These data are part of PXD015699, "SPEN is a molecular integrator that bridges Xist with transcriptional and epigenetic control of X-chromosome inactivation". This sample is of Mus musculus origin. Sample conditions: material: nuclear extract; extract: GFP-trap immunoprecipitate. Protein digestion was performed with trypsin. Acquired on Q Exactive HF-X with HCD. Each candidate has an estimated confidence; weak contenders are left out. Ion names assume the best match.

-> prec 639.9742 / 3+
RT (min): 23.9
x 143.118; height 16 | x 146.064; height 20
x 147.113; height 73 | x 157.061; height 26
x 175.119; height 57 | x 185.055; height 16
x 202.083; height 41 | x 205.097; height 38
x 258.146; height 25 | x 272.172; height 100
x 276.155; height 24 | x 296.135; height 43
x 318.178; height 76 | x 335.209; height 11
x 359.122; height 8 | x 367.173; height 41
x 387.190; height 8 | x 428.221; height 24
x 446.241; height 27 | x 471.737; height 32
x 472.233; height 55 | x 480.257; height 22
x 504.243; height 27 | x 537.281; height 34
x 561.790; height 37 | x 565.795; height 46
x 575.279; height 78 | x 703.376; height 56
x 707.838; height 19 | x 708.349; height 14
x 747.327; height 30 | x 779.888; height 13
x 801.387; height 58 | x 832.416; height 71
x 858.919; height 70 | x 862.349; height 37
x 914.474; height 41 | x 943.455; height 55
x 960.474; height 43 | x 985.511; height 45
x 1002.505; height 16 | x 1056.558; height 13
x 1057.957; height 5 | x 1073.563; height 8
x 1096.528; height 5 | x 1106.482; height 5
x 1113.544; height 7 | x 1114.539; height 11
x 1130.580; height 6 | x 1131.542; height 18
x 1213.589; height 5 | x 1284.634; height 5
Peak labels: 147.113 = y1 +K; 318.178 = y3 +GN; 504.243 = y5 +AD; 747.327 = y7 +NE; 862.349 = y8 +D; 1106.482 = y10 +ML; 779.888 = y14(2+); 858.919 = y16(2+) +GT; 202.083 = b2 +SN; 472.233 = b9(2+); 1056.558 = b10 +L; 707.838 = b13(2+) +DNE; 185.055 = b2-NH3; 359.122 = int. DNE
Possible identities:
1. SNGTKRPAMLDNEADGNK (confidence 99%)
PTMs: none | Formula: C76H128N26O30S | Calculated monoisotopic mass: 1916.9010 Da | Mass error: -0.1 ppm | Share of listed intensity explained: 29% | From protein: Ubiquitin carboxyl-terminal hydrolase 7 (Usp7, Q6A4J8) | Observed mass: 1916.901 Da | Residues whose order the peaks leave open: S1-N2, G3-T4, K5-A8, N12-E13, A14-D15, G16-N17